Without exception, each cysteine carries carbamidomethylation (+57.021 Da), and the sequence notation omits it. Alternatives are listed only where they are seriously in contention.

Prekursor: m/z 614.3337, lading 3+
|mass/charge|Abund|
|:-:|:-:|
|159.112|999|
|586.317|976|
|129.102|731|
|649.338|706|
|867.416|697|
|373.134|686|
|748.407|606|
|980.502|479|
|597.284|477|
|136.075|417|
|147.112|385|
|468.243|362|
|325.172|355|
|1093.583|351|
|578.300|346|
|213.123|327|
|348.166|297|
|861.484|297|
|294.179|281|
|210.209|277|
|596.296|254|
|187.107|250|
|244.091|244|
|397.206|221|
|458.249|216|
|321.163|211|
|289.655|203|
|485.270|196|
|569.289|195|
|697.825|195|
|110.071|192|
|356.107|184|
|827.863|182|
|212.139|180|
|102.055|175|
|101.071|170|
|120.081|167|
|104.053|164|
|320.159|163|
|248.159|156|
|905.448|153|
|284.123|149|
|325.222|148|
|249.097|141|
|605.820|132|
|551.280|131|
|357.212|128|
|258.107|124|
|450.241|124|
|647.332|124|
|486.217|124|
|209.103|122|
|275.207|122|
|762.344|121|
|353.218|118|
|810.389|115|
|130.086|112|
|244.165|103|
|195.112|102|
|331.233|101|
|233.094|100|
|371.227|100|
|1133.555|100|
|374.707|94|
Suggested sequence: HAIQQAVLLGYNEEKK
Reliability: very high
Mods: none | Calculated monoisotopic mass: 1839.9843 Da | Backbone bonds with an ion: 11 of 15 | From protein: Uncharacterized protein LOC116290938 (LOC116290938, A0A6P8HMQ5)
Assigned peaks: {"Q immonium": 101.07, "E immonium": 102.06, "H immonium": 110.07, "y1-H2O": 129.10, "y1-NH3": 130.09, "Y immonium": 136.08, "y1": 147.11, "b2": 209.10, "y2": 275.21, "b5²⁺": 289.66, "b6²⁺": 325.17, "int. NEE": 373.13, "b7²⁺": 374.71, "b4": 450.24, "b5": 578.30, "y5": 647.33, "b6": 649.34, "b7": 748.41, "y6": 810.39, "b8": 861.48, "y7": 867.42, "y8": 980.50, "y9": 1093.58}

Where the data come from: Sample organism: Actinia fragacea. Conditions of this sample: extract: SDT buffer protein extract, trypsin digest. Proteolytic enzyme: trypsin. The fragmentation method was HCD, and the measurements were made on Q Exactive HF.